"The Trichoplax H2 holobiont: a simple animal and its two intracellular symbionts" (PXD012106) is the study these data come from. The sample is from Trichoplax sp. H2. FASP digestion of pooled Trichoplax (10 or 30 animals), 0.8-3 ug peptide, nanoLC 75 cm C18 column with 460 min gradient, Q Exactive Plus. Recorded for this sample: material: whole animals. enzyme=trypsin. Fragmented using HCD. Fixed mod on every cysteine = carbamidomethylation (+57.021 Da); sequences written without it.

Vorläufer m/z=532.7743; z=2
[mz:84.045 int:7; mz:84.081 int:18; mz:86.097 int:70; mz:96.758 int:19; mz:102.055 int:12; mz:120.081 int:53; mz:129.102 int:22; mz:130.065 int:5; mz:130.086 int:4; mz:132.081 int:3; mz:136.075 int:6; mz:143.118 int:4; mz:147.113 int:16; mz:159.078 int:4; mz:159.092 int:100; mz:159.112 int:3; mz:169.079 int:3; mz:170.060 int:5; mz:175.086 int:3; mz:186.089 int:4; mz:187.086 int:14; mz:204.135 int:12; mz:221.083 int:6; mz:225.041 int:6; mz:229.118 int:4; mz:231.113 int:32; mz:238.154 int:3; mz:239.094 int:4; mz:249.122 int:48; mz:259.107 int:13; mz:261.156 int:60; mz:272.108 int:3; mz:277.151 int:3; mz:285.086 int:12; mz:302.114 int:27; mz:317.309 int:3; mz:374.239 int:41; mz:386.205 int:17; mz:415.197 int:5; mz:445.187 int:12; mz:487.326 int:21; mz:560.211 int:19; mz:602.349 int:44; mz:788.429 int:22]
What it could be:
#1 EFWDILGGK	very strong
PTMs: none
Chemical formula: C51H73N11O14
Calculated monoisotopic mass: 1063.5338 Da
Precursor error: +0.2 ppm
Share of listed intensity explained: 82%
Cleavages seen: 7 of 8
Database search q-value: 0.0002
Protein match: HP domain-containing protein (TRIADDRAFT_54421, B3RRZ6)
Location: 616-624
Order not shown by the fragments: E1-F2
Fragment annotation: imm. W = 159.092 | imm. L/I = 86.097 | y3 = 261.156 | imm. F = 120.081 | a2 = 249.122 | y6 = 602.349 | y4 = 374.239 | internal WD = 302.114 | y1-H2O = 129.102 | y7 = 788.429 | y5 = 487.326 | b4-H2O = 560.211 | imm. K-NH3 = 84.081 | y7-NH3++ = 386.205 | y1 = 147.113 | b2-H2O = 259.107 | y2 = 204.135 | b3-H2O = 445.187 | a1 = 102.055 | imm. E-H2O = 84.045 | internal WDI = 415.197 | y1-NH3 = 130.086 | internal DI = 229.118